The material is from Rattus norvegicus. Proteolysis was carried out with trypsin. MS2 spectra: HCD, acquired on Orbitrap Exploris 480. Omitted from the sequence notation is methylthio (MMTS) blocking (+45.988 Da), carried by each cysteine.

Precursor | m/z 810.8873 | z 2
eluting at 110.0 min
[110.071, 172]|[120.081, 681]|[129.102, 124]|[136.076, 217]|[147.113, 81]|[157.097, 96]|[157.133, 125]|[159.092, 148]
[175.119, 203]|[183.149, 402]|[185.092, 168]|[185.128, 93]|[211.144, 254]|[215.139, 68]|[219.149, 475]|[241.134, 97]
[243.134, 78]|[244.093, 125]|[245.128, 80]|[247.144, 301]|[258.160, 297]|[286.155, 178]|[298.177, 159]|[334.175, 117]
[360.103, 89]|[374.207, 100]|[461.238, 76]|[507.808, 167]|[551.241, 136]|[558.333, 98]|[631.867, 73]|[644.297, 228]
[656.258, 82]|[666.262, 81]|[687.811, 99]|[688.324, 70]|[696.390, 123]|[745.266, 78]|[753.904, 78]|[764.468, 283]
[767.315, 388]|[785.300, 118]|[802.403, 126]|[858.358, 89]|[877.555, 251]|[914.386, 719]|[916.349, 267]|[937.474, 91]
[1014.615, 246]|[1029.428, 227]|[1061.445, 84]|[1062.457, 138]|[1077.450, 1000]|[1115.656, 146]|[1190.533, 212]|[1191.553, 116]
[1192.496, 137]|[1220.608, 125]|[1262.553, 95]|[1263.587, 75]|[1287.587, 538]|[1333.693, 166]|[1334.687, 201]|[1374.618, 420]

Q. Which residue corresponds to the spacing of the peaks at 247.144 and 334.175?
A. Delta = 87.031; match: serine (S) (residue mass 87.032).

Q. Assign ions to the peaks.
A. y_1 +R = 175.119, y_4 +CNL = 551.241, y_6 +TD = 767.315, y_7 +F = 914.386, y_8 +Y = 1077.450, y_9 +I = 1190.533, y_10 +P = 1287.587, y_10²⁺ = 644.297, y_11 +S = 1374.618, y_11²⁺ = 687.811, b_2 +FV = 247.144, b_3 +S = 334.175, b_8-H2O = 937.474, a_2 = 219.149, SP-CO internal = 157.097, PI-CO internal = 183.149, SP internal = 185.092, PI internal = 211.144, SPI internal = 298.177, PIY internal = 374.207, SPIY internal = 461.238, Imm-F = 120.081, Imm-Y = 136.076

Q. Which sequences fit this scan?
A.
1. FVSPIYFTDCNLR, 0.99